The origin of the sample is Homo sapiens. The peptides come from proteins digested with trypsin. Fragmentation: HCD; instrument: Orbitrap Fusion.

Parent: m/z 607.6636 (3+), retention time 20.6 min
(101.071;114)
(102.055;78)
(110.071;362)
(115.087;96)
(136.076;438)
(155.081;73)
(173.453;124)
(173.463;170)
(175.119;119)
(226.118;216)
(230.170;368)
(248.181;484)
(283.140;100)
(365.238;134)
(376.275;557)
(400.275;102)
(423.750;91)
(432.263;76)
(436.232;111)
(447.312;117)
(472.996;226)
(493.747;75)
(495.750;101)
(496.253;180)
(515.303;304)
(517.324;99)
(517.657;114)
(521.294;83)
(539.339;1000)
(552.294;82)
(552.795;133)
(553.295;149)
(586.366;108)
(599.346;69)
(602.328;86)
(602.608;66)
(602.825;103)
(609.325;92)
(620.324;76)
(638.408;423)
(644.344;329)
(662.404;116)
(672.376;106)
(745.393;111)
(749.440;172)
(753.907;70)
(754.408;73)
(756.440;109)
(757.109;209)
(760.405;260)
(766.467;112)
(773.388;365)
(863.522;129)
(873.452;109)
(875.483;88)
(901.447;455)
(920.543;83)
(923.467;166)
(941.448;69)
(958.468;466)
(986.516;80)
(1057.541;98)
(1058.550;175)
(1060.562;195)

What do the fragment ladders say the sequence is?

A precursor at m/z 607.6636 with charge 3+ means a neutral mass of 1819.969 Da.

For the y series, read from the C-terminus and start from water plus a proton (19.018):
y1 376.275: +357.257 = K(+229.16)
y2 539.339: +163.064 = Y
y3 638.408: +99.069 = V
y4 766.467: +128.059 = Q
y5 863.522: +97.055 = P
y6 920.543: +57.021 = G
Gap between the last y ion and the whole peptide (MH+): 900.43 = a gap that this step does not resolve

Take a proton (1.007) as the start and read the b series from the N-terminus:
b2 400.275: +399.268 = tentatively A + V, or G + L/I, after taking off the terminal +229.16, order unknown
b3 515.303: +115.028 = D
b4 644.344: +129.041 = E
b5 773.388: +129.044 = E
b6 901.447: +128.059 = Q
b7 958.468: +57.021 = G

Partial sequence: <gap 399.268>DEEQGPQVYK[TMT6plex].

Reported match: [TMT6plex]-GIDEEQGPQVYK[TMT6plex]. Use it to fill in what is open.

399.268 = [TMT6plex]-GI (calculated 399.268)
Total: 1819.972 Da calculated, 1819.969 Da from the precursor.

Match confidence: 0.99
Identified fragments:
101.07 → Imm-Q
102.06 → Imm-E
136.08 → Imm-Y
155.08 → int(GP)
226.12 → int(PQ)
230.17 → intact tag
283.14 → int(QGP)
376.28 → y1
400.28 → b2
423.75 → y5-NH3++
432.26 → y5++
436.23 → y9+++
515.30 → b3
539.34 → y2
638.41 → y3
644.34 → b4
745.39 → a5
749.44 → y4-NH3
766.47 → y4
773.39 → b5
863.52 → y5
873.45 → a6
901.45 → b6
920.54 → y6
941.45 → b7-NH3
958.47 → b7